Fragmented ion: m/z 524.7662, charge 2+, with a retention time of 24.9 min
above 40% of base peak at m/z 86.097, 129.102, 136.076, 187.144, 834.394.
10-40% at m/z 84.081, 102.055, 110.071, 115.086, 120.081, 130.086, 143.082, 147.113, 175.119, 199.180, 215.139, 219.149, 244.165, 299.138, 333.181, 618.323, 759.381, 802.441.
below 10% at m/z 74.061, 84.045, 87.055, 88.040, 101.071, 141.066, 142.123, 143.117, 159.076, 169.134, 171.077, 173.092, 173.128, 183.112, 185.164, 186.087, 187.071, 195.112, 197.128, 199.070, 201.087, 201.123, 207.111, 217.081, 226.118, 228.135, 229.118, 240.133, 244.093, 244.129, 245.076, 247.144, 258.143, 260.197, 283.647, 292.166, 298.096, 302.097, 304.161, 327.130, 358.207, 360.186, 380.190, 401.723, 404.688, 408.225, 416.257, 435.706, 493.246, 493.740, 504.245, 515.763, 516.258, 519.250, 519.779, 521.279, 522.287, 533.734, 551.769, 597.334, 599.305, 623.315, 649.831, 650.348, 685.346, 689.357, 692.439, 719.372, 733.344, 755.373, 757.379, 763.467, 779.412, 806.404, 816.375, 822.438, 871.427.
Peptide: TITDSDQIR
Assignment confidence: near certain
Formula: C42H73N13O18
Theoretical neutral mass: 1047.5197 Da
Mass error: -1.7 ppm
Intensity explained: 35%
Bonds covered: 5 of 8
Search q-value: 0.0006
Taxon: Nasonia vitripennis
Neutral mass: 1047.518 Da
Residues whose order the peaks leave open: T1-I2, S5-D6, Q7-I8
Fragment annotation: 74.061 is a1, 84.045 is Q-NH3 immonium, 86.097 is L/I immonium, 88.040 is D immonium, 101.071 is Q immonium, 175.119 is y1, 187.144 is a2, 197.128 is b2-H2O, 215.139 is b2, 416.257 is y3, 515.763 is prec-H2O^2, 516.258 is prec-NH3^2, 618.323 is y5, 733.344 is y6, 816.375 is y7-H2O, 834.394 is y7

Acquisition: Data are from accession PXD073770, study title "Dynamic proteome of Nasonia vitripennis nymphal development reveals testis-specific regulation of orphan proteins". The origin of the sample is Nasonia vitripennis. Digest: trypsin. Acquisition instrument: Q Exactive HF.